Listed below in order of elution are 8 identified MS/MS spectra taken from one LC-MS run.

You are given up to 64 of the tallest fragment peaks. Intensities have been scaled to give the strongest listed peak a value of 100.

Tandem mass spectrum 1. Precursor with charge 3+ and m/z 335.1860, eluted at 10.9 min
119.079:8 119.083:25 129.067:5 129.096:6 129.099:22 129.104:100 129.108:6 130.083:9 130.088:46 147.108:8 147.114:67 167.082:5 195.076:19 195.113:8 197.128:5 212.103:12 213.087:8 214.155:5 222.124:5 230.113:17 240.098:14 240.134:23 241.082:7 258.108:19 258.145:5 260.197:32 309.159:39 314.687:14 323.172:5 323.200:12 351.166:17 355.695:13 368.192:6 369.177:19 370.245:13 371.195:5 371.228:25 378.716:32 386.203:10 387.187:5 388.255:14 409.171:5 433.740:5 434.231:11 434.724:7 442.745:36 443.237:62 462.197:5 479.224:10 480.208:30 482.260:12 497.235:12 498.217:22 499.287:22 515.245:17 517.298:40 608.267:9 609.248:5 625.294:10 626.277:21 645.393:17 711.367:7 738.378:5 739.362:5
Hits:
1. TQEKEQIK (0.99)
Mass error: +1.6 ppm | Protein: Keratin, type II cytoskeletal 8 (KRT8, P05787)
Assignments:
m/z 129.104: y1-H2O
m/z 130.088: y1-NH3
m/z 147.114: y1
m/z 212.103: b2-H2O
m/z 213.087: b2-NH3
m/z 230.113: b2
m/z 240.098: int QE-H2O
m/z 240.134: int EK-H2O
m/z 258.108: int QE
m/z 258.145: int EK
m/z 260.197: y2
m/z 314.687: y5-NH3²⁺
m/z 323.200: y5²⁺
m/z 368.192: int QEK-H2O
m/z 369.177: int EKE-H2O
m/z 370.245: y3-H2O
m/z 371.195: int EQI
m/z 371.228: y3-NH3
m/z 378.716: y6-H2O²⁺
m/z 386.203: int QEK
m/z 387.187: int EKE
m/z 388.255: y3
m/z 442.745: y7-H2O²⁺
m/z 443.237: y7-NH3²⁺
m/z 499.287: y4-H2O
m/z 515.245: int QEKE
m/z 517.298: y4
m/z 645.393: y5

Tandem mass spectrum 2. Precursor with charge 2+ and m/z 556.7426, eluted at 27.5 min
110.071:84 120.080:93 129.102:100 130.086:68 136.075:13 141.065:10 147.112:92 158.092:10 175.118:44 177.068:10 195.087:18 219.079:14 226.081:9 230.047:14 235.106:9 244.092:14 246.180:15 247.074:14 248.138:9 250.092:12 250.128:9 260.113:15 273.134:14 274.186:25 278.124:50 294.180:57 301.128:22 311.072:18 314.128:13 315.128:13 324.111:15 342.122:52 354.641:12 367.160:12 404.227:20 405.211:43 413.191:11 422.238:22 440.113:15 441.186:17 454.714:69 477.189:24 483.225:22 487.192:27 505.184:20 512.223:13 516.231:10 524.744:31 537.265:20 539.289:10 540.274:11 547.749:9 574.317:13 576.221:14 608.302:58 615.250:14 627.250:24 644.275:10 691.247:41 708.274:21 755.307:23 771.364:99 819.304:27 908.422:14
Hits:
1. M(ox)GHYADQFK (0.99)
Mass error: -4.5 ppm | Protein: Pancreatic lipase-related protein 2 (PNLIPRP2, P54317)
Assignments:
m/z 110.071: imm(H)
m/z 120.080: imm(F)
m/z 129.102: y1-H2O
m/z 130.086: y1-NH3
m/z 136.075: imm(Y)
m/z 141.065: b2-CH4SO
m/z 147.112: y1
m/z 177.068: a2
m/z 195.087: int GH
m/z 235.106: int YA
m/z 244.092: b4-H2O²⁺
m/z 273.134: int HY-CO
m/z 278.124: b3-CH4SO
m/z 294.180: y2
m/z 301.128: int HY
m/z 314.128: a3
m/z 315.128: int ADQ
m/z 324.111: b3-H2O
m/z 342.122: b3
m/z 404.227: y3-H2O
m/z 405.211: y3-NH3
m/z 422.238: y3
m/z 441.186: b4-CH4SO
m/z 454.714: y7²⁺
m/z 477.189: a4
m/z 483.225: y8²⁺
m/z 487.192: int HYAD
m/z 505.184: b4
m/z 512.223: b5-CH4SO
m/z 524.744: precursor-CH4SO²⁺
m/z 537.265: y4
m/z 576.221: b5
m/z 608.302: y5
m/z 627.250: b6-CH4SO
m/z 691.247: b6
m/z 755.307: b7-CH4SO
m/z 771.364: y6
m/z 819.304: b7
m/z 908.422: y7

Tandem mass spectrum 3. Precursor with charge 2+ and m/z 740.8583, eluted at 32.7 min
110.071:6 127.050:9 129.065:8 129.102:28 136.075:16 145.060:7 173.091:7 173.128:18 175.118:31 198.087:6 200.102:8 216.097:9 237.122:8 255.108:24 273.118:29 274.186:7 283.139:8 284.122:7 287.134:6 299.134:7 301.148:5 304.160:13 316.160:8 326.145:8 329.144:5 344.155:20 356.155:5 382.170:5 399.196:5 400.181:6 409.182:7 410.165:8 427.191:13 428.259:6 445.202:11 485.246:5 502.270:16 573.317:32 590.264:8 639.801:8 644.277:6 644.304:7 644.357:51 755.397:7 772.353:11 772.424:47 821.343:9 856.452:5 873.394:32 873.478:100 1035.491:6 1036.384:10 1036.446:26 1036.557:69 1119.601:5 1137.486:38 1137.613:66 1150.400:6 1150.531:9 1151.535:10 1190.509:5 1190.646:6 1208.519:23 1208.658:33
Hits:
1. GSQATYTQAANNVR (0.99)
Mass error: -3.1 ppm | Protein: Inactive pancreatic lipase-related protein 1 (PNLIPRP1, P54315)
Assignments:
m/z 127.050: b2-H2O
m/z 136.075: imm(Y)
m/z 145.060: b2
m/z 175.118: y1
m/z 255.108: b3-H2O
m/z 273.118: b3
m/z 274.186: y2
m/z 283.139: int QAT-H2O
m/z 287.134: int SQA
m/z 301.148: int QAT
m/z 316.160: a4
m/z 326.145: b4-H2O
m/z 344.155: b4
m/z 399.196: int ANNV
m/z 427.191: b5-H2O
m/z 445.202: b5
m/z 485.246: y4-NH3
m/z 502.270: y4
m/z 1190.509: b12-NH3

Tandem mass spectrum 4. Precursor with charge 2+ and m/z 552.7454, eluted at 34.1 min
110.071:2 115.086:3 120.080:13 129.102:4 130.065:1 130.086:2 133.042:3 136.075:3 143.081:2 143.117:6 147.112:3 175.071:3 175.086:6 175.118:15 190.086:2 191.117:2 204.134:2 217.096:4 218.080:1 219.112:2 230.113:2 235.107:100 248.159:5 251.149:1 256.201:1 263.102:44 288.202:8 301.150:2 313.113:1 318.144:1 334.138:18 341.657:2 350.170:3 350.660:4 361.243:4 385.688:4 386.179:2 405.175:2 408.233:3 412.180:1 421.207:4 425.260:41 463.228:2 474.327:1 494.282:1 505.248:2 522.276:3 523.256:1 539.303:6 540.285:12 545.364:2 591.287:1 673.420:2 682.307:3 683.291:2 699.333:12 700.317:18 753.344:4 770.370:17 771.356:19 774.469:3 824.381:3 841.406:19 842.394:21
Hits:
1. DFAAC(cam)N(deam)HLR (0.95)
Mass error: -5.0 ppm | Protein: Pancreatic triacylglycerol lipase (PNLIP, P16233)
Assignments:
m/z 110.071: imm(H)
m/z 115.086: int AA-CO
m/z 120.080: imm(F)
m/z 133.042: imm(C(cam))
m/z 143.081: int AA
m/z 175.118: y1
m/z 191.117: int FA-CO
m/z 219.112: int FA
m/z 235.107: a2
m/z 251.149: int HL
m/z 263.102: b2
m/z 288.202: y2
m/z 334.138: b3
m/z 350.660: y5²⁺
m/z 386.179: y6²⁺
m/z 405.175: b4
m/z 408.233: y3-NH3
m/z 425.260: y3
m/z 522.276: y4-H2O
m/z 523.256: y4-NH3
m/z 540.285: y4
m/z 683.291: y5-NH3
m/z 700.317: y5
m/z 771.356: y6
m/z 842.394: y7

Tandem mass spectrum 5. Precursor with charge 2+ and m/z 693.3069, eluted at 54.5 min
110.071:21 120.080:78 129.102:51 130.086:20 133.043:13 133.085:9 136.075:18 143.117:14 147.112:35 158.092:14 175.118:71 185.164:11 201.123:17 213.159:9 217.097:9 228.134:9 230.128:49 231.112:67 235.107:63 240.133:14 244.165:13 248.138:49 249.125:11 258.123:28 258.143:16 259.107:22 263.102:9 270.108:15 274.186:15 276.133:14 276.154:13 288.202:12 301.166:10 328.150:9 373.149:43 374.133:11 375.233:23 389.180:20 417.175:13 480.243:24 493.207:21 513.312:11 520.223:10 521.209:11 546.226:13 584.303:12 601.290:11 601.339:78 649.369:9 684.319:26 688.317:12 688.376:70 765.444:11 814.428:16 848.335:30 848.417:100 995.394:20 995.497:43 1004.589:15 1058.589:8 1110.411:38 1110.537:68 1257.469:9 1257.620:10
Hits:
1. QFN(deam)FC(cam)SPETVR (0.98)
Mass error: -6.4 ppm | Protein: Pancreatic triacylglycerol lipase (PNLIP, P16233)
Assignments:
m/z 120.080: imm(F)
m/z 133.043: imm(C(cam))
m/z 158.092: y1-NH3
m/z 175.118: y1
m/z 248.138: a2
m/z 258.123: b2-H2O
m/z 259.107: b2-NH3
m/z 274.186: y2
m/z 276.133: b2
m/z 301.166: y5²⁺
m/z 328.150: int PET
m/z 373.149: b3-H2O
m/z 374.133: b3-NH3
m/z 375.233: y3
m/z 584.303: y5-NH3

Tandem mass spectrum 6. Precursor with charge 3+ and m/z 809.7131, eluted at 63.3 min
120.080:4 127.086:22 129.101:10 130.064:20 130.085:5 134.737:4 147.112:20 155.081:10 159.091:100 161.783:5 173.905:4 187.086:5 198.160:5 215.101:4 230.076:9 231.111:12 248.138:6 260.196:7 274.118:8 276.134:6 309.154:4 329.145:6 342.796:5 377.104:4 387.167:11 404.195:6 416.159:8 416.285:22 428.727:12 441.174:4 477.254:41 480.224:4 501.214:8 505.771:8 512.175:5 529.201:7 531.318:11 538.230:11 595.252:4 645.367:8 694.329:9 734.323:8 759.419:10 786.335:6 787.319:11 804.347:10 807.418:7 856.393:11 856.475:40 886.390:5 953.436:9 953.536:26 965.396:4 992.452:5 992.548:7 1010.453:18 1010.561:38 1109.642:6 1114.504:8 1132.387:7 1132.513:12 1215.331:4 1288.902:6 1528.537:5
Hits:
1. QFQNGNDVNDWVGPPNNN(deam)GVIK (0.85)
Mass error: -3.1 ppm
Assignments:
m/z 120.080: imm(F)
m/z 129.101: y1-H2O
m/z 130.085: y1-NH3
m/z 147.112: y1
m/z 159.091: imm(W)
m/z 248.138: a2
m/z 260.196: y2
m/z 276.134: b2
m/z 309.154: int PPN
m/z 329.145: int NDV
m/z 387.167: b3-NH3
m/z 404.195: b3
m/z 416.159: int NDW
m/z 416.285: y4
m/z 428.727: y8²⁺
m/z 441.174: int PNNN(deam)
m/z 477.254: y9²⁺
m/z 501.214: b4-NH3
m/z 505.771: y10²⁺
m/z 531.318: y5

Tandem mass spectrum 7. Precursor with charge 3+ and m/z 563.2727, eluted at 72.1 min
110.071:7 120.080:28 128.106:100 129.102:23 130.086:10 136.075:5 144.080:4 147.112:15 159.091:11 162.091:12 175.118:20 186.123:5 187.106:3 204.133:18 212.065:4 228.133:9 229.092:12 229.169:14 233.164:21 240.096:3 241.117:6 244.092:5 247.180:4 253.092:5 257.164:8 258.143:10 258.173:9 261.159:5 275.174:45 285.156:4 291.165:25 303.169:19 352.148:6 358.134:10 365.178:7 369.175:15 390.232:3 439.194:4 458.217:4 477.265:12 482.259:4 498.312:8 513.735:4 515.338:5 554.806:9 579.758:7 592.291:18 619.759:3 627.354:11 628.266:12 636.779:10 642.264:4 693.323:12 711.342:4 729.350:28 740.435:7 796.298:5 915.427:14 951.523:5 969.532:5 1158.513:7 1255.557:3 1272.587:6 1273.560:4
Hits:
1. (ac)-IFINNEWHDSVSGK (0.99)
Mass error: -2.3 ppm | Protein: Aldehyde dehydrogenase 1A1 (ALDH1A1, P00352)
Assignments:
m/z 110.071: imm(H)
m/z 120.080: imm(F)
m/z 128.106: a1
m/z 129.102: y1-H2O
m/z 130.086: y1-NH3
m/z 147.112: y1
m/z 159.091: imm(W)
m/z 186.123: y2-H2O
m/z 187.106: y2-NH3
m/z 204.133: y2
m/z 228.133: int IN
m/z 229.092: int NN
m/z 233.164: int FI-CO
m/z 244.092: int NE
m/z 253.092: int HD
m/z 261.159: int FI
m/z 275.174: a2
m/z 285.156: b2-H2O
m/z 291.165: y3
m/z 303.169: b2
m/z 358.134: int NNE
m/z 365.178: y7²⁺
m/z 390.232: y4
m/z 439.194: int HDSV
m/z 458.217: y8²⁺
m/z 477.265: y5
m/z 513.735: y9-H2O²⁺
m/z 579.758: y10²⁺
m/z 592.291: y6
m/z 628.266: y11-NH3²⁺
m/z 636.779: y11²⁺
m/z 693.323: y12²⁺
m/z 711.342: y7-H2O
m/z 729.350: y7
m/z 915.427: y8
m/z 1158.513: y10

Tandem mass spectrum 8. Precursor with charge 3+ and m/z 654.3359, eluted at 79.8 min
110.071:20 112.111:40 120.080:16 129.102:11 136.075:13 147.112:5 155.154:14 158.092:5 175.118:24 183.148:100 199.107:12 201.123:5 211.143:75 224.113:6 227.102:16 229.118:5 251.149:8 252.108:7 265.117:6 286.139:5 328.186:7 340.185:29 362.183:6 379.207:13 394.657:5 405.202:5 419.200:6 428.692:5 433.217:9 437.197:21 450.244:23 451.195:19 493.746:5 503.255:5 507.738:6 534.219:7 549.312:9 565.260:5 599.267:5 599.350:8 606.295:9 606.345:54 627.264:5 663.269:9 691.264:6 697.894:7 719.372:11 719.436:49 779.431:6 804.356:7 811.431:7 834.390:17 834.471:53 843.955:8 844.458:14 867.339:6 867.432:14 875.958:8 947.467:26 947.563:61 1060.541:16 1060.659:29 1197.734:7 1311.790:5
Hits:
1. (ac)-IAEYMNHLIDIGVAGFR (0.99)
Mass error: -0.9 ppm
Assignments:
m/z 110.071: imm(H)
m/z 120.080: imm(F)
m/z 136.075: imm(Y)
m/z 158.092: y1-NH3
m/z 175.118: y1
m/z 286.139: int DIG
m/z 328.186: a3
m/z 362.183: y3-NH3
m/z 379.207: y3
m/z 433.217: y4-NH3
m/z 450.244: y4
m/z 451.195: b7²⁺
m/z 507.738: b8²⁺
m/z 549.312: y5

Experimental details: Biological source: Homo sapiens. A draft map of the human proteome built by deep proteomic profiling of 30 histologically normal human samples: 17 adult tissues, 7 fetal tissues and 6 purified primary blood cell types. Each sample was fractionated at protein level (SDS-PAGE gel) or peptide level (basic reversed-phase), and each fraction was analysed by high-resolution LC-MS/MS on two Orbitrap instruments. Sample conditions: clinical group: histologically normal; time: adult; material: pancreas; extract: SDS-PAGE gel protein fractionation; method: gel fractionation, LTQ Orbitrap Elite; fraction: 14. The digestion used trypsin. Peptide fragmentation: HCD.